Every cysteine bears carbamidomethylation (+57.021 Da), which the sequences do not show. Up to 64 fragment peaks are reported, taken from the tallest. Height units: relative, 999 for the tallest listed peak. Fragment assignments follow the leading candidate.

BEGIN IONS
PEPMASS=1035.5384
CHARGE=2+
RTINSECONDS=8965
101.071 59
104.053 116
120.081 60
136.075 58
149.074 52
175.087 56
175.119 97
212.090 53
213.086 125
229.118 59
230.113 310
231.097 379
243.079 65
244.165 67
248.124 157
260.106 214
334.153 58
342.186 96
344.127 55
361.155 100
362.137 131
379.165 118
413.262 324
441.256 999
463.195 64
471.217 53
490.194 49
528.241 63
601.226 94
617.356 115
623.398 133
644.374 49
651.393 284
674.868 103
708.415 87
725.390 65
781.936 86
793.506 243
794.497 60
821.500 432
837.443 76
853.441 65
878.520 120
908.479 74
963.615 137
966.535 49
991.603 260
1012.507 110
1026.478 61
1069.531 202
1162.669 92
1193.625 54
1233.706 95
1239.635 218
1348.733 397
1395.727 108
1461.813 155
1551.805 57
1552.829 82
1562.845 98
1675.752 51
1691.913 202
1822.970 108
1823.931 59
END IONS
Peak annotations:
mz,ion
248.12,y2 +QT
379.17,y3 +M
342.19,b4
441.26,b5 +V
651.39,b7 +PI
708.42,b8 +G
821.50,b9 +I
878.52,b10 +G
991.60,b11 +I
1162.67,b13 +GN
1233.71,b14 +A
617.36,b14^2
1348.73,b15 +D
674.87,b15^2
1461.81,b16 +I
781.94,b17^2 +T
1691.91,b18 +E
230.11,y2-H2O
231.10,y2-NH3
361.16,y3-H2O
362.14,y3-NH3
490.19,y4-H2O
413.26,a5
623.40,a7
793.51,a9
963.62,a11
229.12,int(DI)
260.11,int(MQ)
101.07,imm(Q)
104.05,imm(M)
Putative IDs:
* RGGAVPIGIGIGNADITEMQT: 0.99
Mods: none
Formula: C87H148N26O30S
Precursor mass error: +2.3 ppm
Bonds covered: 14 of 20
Species: Homo sapiens
Neutral mass: 2069.062 Da
Peptide ends: one end was not made by the enzyme
Order taken from the database: R1-A4, P6-I7, G12-N13, Q20-T21

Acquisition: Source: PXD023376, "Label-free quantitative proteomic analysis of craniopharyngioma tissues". The sample was taken from Homo sapiens. Peptides were produced with trypsin as the protease. The spectra come from Q Exactive Plus, and fragmentation was by HCD.